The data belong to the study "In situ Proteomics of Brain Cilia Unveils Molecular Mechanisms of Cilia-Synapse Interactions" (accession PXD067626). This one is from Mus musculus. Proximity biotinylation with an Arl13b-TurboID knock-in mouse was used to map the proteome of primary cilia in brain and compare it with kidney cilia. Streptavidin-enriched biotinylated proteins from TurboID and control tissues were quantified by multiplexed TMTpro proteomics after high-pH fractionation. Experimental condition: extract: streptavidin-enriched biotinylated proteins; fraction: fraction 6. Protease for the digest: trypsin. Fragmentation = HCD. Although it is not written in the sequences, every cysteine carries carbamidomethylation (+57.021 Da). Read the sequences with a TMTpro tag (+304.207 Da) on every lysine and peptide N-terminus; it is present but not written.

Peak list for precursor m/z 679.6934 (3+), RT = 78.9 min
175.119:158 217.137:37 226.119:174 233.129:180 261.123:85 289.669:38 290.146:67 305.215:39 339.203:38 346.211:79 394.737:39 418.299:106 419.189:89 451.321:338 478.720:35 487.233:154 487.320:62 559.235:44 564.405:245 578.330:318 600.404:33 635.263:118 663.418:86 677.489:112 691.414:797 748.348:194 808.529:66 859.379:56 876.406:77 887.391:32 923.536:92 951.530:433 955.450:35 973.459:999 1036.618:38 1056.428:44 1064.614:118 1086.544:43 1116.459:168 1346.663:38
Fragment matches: 175.119 is y1, 226.119 is internal PQ, 233.129 is internal PY-CO, 261.123 is internal PY, 290.146 is y2, 305.215 is whole tag, 339.203 is internal IPQ, 418.299 is b1, 419.189 is y3, 478.720 is y8-NH3(2+), 487.233 is y8(2+), 578.330 is b2, 635.263 is y5, 663.418 is a3, 691.414 is b3, 748.348 is y6, 859.379 is y7-NH3, 876.406 is y7, 923.536 is a5, 951.530 is b5, 955.450 is y8-H2O, 973.459 is y8, 1036.618 is a6, 1064.614 is b6, 1086.544 is y9, 1346.663 is y11
First choice: LCLPYIPQLTDEDR (firm, 99%)
PTMs: only the fixed ones | Theoretical neutral mass: 2036.0573 Da | Precursor mass error: +0.5 ppm | Matched intensity: 77% | Protein: Protein EFR3 homolog B (Efr3b, Q6ZQ18) | Position in protein: 674-687 | Observed mass: 2036.058 Da | Order taken from the database: P4-Y5, T10-D11